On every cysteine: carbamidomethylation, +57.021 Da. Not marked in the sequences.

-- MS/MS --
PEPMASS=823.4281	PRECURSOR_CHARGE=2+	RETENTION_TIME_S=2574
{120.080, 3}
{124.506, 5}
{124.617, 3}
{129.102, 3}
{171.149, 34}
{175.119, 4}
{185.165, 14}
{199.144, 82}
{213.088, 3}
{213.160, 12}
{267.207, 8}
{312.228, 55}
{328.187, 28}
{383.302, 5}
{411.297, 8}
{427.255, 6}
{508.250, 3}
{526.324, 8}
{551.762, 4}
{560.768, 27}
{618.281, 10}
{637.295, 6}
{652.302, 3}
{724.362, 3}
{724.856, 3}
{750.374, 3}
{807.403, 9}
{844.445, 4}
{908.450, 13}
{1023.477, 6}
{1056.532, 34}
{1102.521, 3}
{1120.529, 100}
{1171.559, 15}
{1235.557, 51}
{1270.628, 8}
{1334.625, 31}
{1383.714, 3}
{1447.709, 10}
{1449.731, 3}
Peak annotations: 171.15 a2, 175.12 y1, 185.17 internal VI-CO, 199.14 b2, 213.09 internal DP, 213.16 internal VI, 312.23 b3, 328.19 internal IVD, 383.30 a4, 411.30 b4, 427.26 internal VIVD, 508.25 y4, 526.32 b5, 551.76 y10-H2O 2+, 560.77 y10 2+, 618.28 y11 2+, 637.30 y5, 724.36 y13 2+, 750.37 y6, 807.40 y7, 908.45 y8, 1023.48 y9, 1056.53 y10-CH4SO, 1102.52 y10-H2O, 1120.53 y10, 1171.56 y11-CH4SO, 1235.56 y11, 1270.63 y12-CH4SO, 1334.63 y12, 1383.71 y13-CH4SO, 1447.71 y13
Matches:
1) VVIVDPDTGLEM[+15.9949]SVR	confident, 99%
Modifications: oxidation on M12; Calculated mass: 1644.8393 Da; Precursor error: +1.4 ppm; Explained intensity: 95%; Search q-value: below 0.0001; Residues the ladder does not order: M12-V14

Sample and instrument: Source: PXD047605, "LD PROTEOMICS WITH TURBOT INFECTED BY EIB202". Sample species: Scophthalmus maximus. Turbot were injected intraperitoneally with PBS, live Edwardsiella piscicida EIB202, or inactivated EIB202 to test how immune stimulation changes the liver lipid droplet proteome. Liver lipid droplets were isolated 48 hours after injection and analysed by label-free quantitative proteomics. Enzymatic digestion was performed using trypsin. How were the spectra acquired? On Q Exactive HF, using HCD.